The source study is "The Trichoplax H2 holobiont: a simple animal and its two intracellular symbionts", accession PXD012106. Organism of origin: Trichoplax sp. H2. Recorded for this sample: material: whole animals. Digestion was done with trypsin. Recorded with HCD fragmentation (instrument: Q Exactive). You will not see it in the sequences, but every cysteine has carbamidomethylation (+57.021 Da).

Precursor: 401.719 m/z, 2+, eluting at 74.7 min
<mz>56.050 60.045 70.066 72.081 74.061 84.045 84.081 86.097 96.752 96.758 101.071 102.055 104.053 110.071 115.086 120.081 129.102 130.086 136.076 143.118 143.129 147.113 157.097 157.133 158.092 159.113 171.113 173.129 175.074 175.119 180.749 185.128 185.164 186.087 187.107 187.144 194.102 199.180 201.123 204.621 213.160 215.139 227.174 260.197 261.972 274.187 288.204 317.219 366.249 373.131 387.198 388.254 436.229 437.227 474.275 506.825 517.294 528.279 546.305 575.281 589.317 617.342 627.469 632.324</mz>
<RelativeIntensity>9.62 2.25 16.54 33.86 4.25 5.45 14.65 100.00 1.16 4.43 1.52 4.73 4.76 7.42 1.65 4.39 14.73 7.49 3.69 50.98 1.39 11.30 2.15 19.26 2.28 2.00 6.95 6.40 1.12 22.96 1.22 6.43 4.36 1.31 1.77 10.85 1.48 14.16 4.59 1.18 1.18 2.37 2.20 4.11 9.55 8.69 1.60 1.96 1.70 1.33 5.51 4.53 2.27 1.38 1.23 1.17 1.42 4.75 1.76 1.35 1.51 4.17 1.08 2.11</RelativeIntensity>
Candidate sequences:
#1 GLDEAGLK	high
PTMs: none | Chemical formula: C34H59N9O13 | Cleavages seen: 6 of 7 | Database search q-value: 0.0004 | Residues whose order the peaks leave open: G1-L2
Explained peaks:
| m/z | ion |
|---|---|
| 147.113 | y1 +K |
| 260.197 | y2 +L |
| 317.219 | y3 +G |
| 388.254 | y4 +A |
| 517.294 | y5 +E |
| 632.324 | y6 +D |
| 171.113 | b2 +GL |
| 129.102 | y1-H2O |
| 130.086 | y1-NH3 |
| 143.118 | a2 |
| 84.045 | imm. E-H2O |
| 84.081 | imm. K-NH3 |
| 86.097 | imm. L/I |
| 102.055 | imm. E |